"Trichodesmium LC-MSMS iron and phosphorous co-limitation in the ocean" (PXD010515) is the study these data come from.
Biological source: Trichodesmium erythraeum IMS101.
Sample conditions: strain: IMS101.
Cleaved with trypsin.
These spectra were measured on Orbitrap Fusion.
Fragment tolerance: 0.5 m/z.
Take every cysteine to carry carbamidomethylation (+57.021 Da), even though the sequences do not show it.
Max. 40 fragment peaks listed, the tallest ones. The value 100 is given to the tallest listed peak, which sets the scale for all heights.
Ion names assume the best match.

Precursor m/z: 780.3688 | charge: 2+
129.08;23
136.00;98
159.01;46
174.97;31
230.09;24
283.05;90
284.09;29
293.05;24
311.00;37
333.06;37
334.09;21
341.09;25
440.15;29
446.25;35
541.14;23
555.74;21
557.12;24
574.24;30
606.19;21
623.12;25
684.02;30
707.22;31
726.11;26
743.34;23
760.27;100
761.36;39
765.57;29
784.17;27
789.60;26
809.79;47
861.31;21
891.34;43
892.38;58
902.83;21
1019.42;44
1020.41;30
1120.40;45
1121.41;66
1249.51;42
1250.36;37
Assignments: y1 at 174.97; y3 at 333.06; y5 at 574.24; y6 at 760.27; y7 at 891.34; y8 at 1019.42; y9 at 1120.40; y10 at 1249.51; y11^2+ at 707.22; b2 at 311.00; b3 at 440.15; b4 at 541.14; y5-NH3 at 557.12; y6-NH3 at 743.34; b2-H2O at 293.05; a2 at 283.05; y4 or y7^2+ at 446.25; imm Y at 136.00; imm W at 159.01; y6 13C at 761.36; y8 13C at 1020.41; y10 13C at 1250.36
Candidate peptides:
- FYETQMWQIASR (confidence 0.99)
PTMs: none
Theoretical neutral mass: 1558.7238 Da
Intensity explained: 63%
Backbone bonds with an ion: 9 of 11
Taxon: Trichodesmium erythraeum
Neutral mass: 1558.723 Da
Order taken from the database: Q8-I9, A10-S11